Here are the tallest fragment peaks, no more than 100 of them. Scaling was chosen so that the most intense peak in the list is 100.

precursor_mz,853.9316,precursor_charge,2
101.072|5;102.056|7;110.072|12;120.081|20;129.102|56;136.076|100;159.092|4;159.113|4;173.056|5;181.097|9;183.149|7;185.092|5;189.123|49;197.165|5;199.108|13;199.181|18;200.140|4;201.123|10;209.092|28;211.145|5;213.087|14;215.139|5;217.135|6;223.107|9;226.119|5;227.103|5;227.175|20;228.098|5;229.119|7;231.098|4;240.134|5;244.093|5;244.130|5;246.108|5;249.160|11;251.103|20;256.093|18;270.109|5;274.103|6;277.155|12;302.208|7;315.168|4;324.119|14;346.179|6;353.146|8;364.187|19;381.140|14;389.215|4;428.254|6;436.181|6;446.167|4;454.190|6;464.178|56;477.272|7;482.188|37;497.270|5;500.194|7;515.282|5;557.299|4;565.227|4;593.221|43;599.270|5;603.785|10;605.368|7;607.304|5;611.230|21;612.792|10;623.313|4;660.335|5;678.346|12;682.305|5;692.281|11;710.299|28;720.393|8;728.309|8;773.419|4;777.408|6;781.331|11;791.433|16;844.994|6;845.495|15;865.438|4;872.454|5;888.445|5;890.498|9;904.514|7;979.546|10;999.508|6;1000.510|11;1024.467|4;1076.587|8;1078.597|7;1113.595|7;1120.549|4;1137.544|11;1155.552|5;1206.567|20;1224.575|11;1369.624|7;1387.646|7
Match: EPDGTEVADKISYLLG (confidence 0.90)
Modifications: none; Formula: C75H119N17O28; Matched intensity: 43%; Bond coverage: 6 of 15; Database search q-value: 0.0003; Order not fixed by the main ion series: E1-P2, D3-T5, E6-V7, A8-I11, S12-Y13, L15-G16
Assignments:
- 102.056: a1
- 136.076: imm. Y
- 189.123: y2
- 199.108: a2
- 209.092: b2-H2O
- 227.103: b2
- 256.093: int. DGT-H2O
- 270.109: int. PDG
- 274.103: int. DGT
- 302.208: y3
- 315.168: int. ADK
- 324.119: b3-H2O
- 346.179: int. ISY-H2O
- 364.187: int. ISY
- 381.140: b4-H2O
- 477.272: int. ISYL
- 482.188: b5-H2O
- 500.194: b5
- 599.270: int. PDGTEV
- 611.230: b6-H2O
- 612.792: b12-H2O++
- 710.299: b7-H2O
- 728.309: b7
- 781.331: b8-H2O
- 890.498: y8-H2O
- 979.546: y9
- 1024.467: b10-H2O
- 1137.544: b11-H2O
- 1155.552: b11
- 1224.575: b12-H2O
- 1387.646: b13-H2O

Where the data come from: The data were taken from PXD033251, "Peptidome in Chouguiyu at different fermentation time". The analysed material came from Siniperca chuatsi. Recorded for this sample: material: fermented fish (Chouguiyu); treatment: spontaneous fermentation; time: 8 days fermentation; extract: peptide extract (0.01 M HCl, ethanol deproteinised). Keep in mind that nobody digested this sample with a protease before measuring it. Acquisition: HCD on Q Exactive HF.